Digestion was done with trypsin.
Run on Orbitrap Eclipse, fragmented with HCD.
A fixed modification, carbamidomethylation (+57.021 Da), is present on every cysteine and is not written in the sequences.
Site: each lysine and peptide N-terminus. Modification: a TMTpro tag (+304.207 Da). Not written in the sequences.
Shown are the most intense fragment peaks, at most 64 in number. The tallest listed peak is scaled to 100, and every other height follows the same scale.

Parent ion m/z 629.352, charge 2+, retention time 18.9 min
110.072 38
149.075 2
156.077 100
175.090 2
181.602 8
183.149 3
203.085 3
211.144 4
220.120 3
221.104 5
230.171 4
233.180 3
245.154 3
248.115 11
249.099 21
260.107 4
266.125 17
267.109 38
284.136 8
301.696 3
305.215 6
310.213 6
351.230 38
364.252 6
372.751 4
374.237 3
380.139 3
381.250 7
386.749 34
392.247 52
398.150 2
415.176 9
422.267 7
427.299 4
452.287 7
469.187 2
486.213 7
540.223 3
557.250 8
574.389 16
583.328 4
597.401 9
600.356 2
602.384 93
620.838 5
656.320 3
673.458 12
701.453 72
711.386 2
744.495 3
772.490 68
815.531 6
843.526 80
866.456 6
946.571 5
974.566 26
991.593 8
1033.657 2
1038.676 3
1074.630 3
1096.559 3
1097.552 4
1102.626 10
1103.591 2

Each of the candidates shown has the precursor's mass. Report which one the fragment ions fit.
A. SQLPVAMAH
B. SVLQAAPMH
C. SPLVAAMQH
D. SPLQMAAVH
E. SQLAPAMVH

Option C, SPLVAAMQH. b and y ion matches: 4 for A, 4 for B, 14 for C, 6 for D and 4 for E.

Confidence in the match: 99%
Peak identities: {"110.072": "imm. H", "156.077": "y1", "175.090": "AM-CO internal", "183.149": "PL-CO internal", "203.085": "AM internal", "211.144": "PL internal", "260.107": "MQ internal", "266.125": "y2-H2O", "267.109": "y2-NH3", "284.136": "y2", "305.215": "intact tag", "310.213": "PLV internal", "364.252": "a1", "381.250": "PLVA internal", "392.247": "b1", "398.150": "y3-NH3", "415.176": "y3", "452.287": "PLVAA internal", "469.187": "y4-NH3", "486.213": "y4", "540.223": "y5-NH3", "557.250": "y5", "574.389": "a3", "583.328": "PLVAAM internal", "602.384": "b3", "620.838": "prec-NH3++", "656.320": "y6", "673.458": "a4", "701.453": "b4", "744.495": "a5", "772.490": "b5", "815.531": "a6", "843.526": "b6", "866.456": "y8", "946.571": "a7", "974.566": "b7", "1074.630": "a8", "1102.626": "b8"}